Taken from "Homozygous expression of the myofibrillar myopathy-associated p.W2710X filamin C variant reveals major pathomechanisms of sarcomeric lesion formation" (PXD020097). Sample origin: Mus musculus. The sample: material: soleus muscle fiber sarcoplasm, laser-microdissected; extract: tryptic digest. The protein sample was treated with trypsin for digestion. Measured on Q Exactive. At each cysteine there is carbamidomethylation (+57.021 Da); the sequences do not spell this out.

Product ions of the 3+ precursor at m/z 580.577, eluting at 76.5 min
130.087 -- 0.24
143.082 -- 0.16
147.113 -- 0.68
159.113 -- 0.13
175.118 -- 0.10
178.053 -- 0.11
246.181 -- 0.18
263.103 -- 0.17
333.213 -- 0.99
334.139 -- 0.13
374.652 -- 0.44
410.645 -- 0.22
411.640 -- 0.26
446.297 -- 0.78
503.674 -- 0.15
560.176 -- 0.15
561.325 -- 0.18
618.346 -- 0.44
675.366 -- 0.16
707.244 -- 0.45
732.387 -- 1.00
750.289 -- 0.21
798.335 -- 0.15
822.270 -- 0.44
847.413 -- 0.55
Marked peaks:
- y8, 732.39
- y3, 333.21
- y4, 446.30
- y1, 147.11
- y9, 847.41
- b6, 707.24
- y6, 618.35
- b7, 822.27
- y1-NH3, 130.09
- y2, 246.18
- y5, 561.33
- int(FD), 263.10
- b2, 143.08
- y7, 675.37
- b5, 560.18
- int(FDA), 334.14
Likeliest peptide: AAFDMFDADGGGDISVK with an aluminium ion in place of three protons (+23.958 Da) (unlocalised)
Estimated confidence: 0.90